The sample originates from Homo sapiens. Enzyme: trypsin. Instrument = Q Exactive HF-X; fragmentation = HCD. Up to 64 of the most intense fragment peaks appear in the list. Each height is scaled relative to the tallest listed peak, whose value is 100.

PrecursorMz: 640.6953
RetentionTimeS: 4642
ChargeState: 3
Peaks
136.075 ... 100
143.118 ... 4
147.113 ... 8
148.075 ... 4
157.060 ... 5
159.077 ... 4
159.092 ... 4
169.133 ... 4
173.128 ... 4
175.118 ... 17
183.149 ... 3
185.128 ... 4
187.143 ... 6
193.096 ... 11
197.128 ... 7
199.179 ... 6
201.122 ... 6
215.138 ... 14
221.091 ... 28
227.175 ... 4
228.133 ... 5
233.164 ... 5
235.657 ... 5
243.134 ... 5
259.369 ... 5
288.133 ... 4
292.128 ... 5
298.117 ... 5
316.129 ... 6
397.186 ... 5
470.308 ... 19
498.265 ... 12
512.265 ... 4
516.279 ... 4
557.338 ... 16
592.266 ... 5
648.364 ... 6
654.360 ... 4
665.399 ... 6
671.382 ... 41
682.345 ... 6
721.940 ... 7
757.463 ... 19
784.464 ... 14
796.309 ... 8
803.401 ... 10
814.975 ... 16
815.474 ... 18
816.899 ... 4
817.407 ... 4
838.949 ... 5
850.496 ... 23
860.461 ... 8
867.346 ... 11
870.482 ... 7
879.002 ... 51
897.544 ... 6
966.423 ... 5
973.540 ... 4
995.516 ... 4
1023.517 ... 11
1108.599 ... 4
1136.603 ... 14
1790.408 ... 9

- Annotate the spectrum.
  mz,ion
175.118,y1 +R
470.308,y4 +PVV
235.657,y4^2+
557.338,y5 +S
671.382,y6 +N
784.464,y7 +I
897.544,y8 +L
665.399,y11^2+ +RLY
721.940,y12^2+ +L
757.463,y13^2+ +A
814.975,y14^2+ +D
850.496,y15^2+ +A
879.002,y16^2+ +G
221.091,b2 +YG
292.128,b3 +A
860.461,b8
1023.517,b9 +Y
512.265,b9^2+
1136.603,b10 +L
654.360,y6-17
870.482,y16-17^2+
193.096,a2
169.133,internal PV-28
185.128,internal AL
197.128,internal PV
199.179,internal LI-28
227.175,internal LI
228.133,internal IN
136.075,immonium Y
815.474,y14^2+ M+1

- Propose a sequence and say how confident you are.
  YGADALRLYLINSPVVR
Assignment confidence: confident, 99%

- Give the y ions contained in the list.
  y1, y4, y5, y6, y7, y8, y11, y12, y13, y14, y15 and y16.